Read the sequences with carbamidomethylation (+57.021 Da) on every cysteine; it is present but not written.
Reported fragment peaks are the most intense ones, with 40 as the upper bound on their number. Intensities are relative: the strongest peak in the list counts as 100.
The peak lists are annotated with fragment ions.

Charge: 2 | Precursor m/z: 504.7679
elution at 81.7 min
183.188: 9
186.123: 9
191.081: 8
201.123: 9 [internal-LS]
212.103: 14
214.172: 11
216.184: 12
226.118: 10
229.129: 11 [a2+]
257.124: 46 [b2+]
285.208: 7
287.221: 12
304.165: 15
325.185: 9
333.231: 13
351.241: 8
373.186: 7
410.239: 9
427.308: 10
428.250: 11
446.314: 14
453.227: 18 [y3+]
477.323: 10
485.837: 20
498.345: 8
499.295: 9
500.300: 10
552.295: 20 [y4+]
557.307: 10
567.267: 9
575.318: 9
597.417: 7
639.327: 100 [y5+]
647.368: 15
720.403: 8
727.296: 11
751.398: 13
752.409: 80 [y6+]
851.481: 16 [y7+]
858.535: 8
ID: [Carbamyl]-NVLSVMFR 0.99
Calculated mass: 1007.5222 Da
Error: -1.0 ppm
Intensity explained: 47%
Bond coverage: 5 of 7
Neutral mass: 1007.521 Da
Order not fixed by the main ion series: M6-R8

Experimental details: The biological material was derived from Homo sapiens. Sample details: strain: BT-474; material: cultured breast cancer cells; extract: full proteome, hydrophilic strong anion exchange fractionation; fraction: 2. The digest was prepared with trypsin. The experiment used HCD for fragmentation.